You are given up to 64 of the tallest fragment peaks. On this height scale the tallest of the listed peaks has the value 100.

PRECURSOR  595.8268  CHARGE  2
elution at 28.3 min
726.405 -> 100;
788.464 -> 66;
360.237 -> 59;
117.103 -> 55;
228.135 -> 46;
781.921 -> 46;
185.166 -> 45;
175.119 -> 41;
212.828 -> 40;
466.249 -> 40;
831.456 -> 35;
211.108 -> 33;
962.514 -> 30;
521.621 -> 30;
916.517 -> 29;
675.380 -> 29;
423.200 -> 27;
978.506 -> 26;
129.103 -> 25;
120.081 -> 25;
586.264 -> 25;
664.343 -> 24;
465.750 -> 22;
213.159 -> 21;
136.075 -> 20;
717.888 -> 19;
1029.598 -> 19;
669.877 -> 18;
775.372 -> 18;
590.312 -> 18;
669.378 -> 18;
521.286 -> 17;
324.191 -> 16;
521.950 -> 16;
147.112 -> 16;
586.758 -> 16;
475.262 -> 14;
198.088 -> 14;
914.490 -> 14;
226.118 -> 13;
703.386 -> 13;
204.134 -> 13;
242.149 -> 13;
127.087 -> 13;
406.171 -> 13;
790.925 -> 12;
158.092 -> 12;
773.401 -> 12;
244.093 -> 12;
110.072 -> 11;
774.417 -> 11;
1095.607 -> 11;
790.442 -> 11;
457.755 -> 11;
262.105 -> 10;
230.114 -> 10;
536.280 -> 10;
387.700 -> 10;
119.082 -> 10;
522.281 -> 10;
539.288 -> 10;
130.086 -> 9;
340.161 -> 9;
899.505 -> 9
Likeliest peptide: IVM[+15.9949]GAITDAVGK (90%)
Calculated monoisotopic mass: 1189.6377 Da
Precursor error: +1.2 ppm
Matched intensity: 14%
Bond coverage: 6 of 11
Species: Danio rerio
Measured neutral mass: 1189.639 Da
Order taken from the database: G4-I6, T7-V10
Peak annotations:
147.112 y1
204.134 y2
590.312 y6
831.456 y9
539.288 y11++
213.159 b2
129.103 y1-H2O
130.086 y1-NH3
914.490 y10-CH4SO
185.166 a2

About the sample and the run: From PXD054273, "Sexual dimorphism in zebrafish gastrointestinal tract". Sample source (organism): Danio rerio. Experimental condition: material: gastrointestinal tract. Proteolysis: trypsin. Instrument = Q Exactive HF; fragmentation = HCD.